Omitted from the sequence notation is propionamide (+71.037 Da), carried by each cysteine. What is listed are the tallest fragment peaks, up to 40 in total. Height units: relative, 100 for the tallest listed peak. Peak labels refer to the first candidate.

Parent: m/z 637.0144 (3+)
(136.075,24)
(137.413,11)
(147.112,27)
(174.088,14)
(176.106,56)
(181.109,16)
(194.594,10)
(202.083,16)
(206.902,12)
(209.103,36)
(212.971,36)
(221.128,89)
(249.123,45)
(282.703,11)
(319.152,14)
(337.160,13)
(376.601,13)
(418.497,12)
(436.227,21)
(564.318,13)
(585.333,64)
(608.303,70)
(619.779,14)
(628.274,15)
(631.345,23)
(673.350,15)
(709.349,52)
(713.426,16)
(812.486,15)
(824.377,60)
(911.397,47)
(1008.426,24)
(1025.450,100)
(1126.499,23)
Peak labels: y1 +K = 147.11; y5 = 585.33; y6 +K = 713.43; y7 +V = 812.49; y12^2 = 673.35; b2 +HA = 209.10; b3 +Q = 337.16; b4 +V = 436.23; b5 +K = 564.32; b3-H2O = 319.15; a2 = 181.11; parent-NH3^3 = 631.35; imm Y = 136.08
Peptide matches: {"HAQVKPDGTYVKPLNNK": "confident, 99%"}
Mods: none
Molecular formula: C85H137N25O25
Theoretical neutral mass: 1908.0217 Da
Matched intensity: 29%
Bond coverage: 8 of 16
Neutral mass: 1908.021 Da

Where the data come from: This sample is of Bos taurus origin. Recorded for this sample: strain: German Holstein; material: kidney cortex and medulla; medium: total mixed ration, 15% crude protein. The protein sample was treated with trypsin for digestion. The instrument in this experiment was Q Exactive HF.